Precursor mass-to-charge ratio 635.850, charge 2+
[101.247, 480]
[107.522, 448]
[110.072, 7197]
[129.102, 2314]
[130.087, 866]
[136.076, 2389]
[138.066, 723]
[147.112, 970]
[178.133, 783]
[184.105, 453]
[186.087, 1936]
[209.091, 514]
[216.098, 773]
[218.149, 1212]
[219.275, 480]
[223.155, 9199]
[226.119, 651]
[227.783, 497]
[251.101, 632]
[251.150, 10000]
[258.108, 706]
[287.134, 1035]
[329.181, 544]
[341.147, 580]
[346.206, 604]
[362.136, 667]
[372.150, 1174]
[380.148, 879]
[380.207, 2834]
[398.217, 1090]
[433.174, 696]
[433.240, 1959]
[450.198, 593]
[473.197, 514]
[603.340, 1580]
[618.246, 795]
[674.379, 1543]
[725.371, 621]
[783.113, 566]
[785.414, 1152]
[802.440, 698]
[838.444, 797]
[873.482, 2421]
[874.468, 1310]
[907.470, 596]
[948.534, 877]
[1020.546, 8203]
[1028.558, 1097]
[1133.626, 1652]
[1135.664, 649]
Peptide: HLFAQAGLSQAK
Certainty: confident
Also possible: none close
Molecular formula: C57H91N17O16; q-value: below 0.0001; Protein: D-alanine--D-alanine ligase (ddl, A0ABM5M4P5); Residues: 141-152; Order taken from the database: none
Fragment annotation:
[101.247, 480] (?)
[107.522, 448] (?)
[110.072, 7197] (Imm-H)
[129.102, 2314] (y1-H2O)
[130.087, 866] (y1-NH3)
[136.076, 2389] (?)
[138.066, 723] (?)
[147.112, 970] (y1)
[178.133, 783] (?)
[184.105, 453] (?)
[186.087, 1936] (?)
[209.091, 514] (?)
[216.098, 773] (SQ internal)
[218.149, 1212] (y2)
[219.275, 480] (?)
[223.155, 9199] (a2)
[226.119, 651] (?)
[227.783, 497] (?)
[251.101, 632] (?)
[251.150, 10000] (b2)
[258.108, 706] (?)
[287.134, 1035] (SQA internal)
[329.181, 544] (y3-NH3)
[341.147, 580] (?)
[346.206, 604] (y3)
[362.136, 667] (?)
[372.150, 1174] (?)
[380.148, 879] (?)
[380.207, 2834] (b3-H2O)
[398.217, 1090] (b3)
[433.174, 696] (?)
[433.240, 1959] (y4)
[450.198, 593] (?)
[473.197, 514] (?)
[603.340, 1580] (y6)
[618.246, 795] (?)
[674.379, 1543] (y7)
[725.371, 621] (b7)
[783.113, 566] (?)
[785.414, 1152] (y8-NH3)
[802.440, 698] (y8)
[838.444, 797] (?)
[873.482, 2421] (y9)
[874.468, 1310] (?)
[907.470, 596] (b9-H2O)
[948.534, 877] (?)
[1020.546, 8203] (y10)
[1028.558, 1097] (?)
[1133.626, 1652] (y11)
[1135.664, 649] (?)

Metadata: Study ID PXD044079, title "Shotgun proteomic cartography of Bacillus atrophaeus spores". The sample comes from Bacillus atrophaeus ATCC 9372. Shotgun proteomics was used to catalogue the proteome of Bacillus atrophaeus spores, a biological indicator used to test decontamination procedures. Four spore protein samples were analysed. Recorded for this sample: strain: ATCC 9372; material: spores; extract: SDS-PAGE single band, trypsin digest. Protease used: trypsin. Acquisition instrument: Q Exactive HF.